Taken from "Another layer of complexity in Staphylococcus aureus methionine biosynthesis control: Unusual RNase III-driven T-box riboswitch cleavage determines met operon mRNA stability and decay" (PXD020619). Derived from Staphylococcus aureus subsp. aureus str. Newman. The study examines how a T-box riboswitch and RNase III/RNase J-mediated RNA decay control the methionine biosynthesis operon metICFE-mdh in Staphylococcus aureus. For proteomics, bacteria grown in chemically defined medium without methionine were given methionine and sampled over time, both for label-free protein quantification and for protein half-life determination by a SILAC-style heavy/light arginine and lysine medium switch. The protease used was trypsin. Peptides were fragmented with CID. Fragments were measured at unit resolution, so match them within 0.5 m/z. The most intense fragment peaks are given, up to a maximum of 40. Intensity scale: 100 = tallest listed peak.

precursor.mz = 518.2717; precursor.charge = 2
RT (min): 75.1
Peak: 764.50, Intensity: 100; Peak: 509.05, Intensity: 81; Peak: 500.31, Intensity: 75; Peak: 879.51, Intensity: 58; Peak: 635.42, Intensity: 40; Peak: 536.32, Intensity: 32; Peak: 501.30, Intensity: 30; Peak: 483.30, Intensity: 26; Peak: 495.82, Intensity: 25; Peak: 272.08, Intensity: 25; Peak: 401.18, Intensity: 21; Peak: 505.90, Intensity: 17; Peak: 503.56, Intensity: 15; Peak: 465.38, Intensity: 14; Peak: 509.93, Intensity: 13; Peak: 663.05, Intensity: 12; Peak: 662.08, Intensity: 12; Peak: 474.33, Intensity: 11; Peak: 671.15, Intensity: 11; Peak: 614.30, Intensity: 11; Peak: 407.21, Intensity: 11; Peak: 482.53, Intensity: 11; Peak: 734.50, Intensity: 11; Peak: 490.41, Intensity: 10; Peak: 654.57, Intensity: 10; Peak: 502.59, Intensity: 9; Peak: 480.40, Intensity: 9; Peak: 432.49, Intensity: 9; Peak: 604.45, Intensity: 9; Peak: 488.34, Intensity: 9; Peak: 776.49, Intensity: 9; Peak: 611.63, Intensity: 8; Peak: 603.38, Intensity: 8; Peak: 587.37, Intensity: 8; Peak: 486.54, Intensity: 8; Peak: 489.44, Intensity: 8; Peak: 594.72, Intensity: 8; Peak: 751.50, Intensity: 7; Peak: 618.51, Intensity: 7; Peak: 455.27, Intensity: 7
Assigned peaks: 272.08 b2; 401.18 b3; 407.21 y3; 500.31 b4; 501.30 b4 isotope; 509.05 p-H2O^2+; 536.32 y4; 618.51 y5-NH3; 635.42 y5; 764.50 y6; 776.49 b6; 879.51 y7
Candidate peptides:
1. [Carbamidomethyl]-VDEVEFIK	0.85
Modifications: carbamidomethylation on the N-terminus | Share of listed intensity explained: 61% | Order not shown by the fragments: I7-K8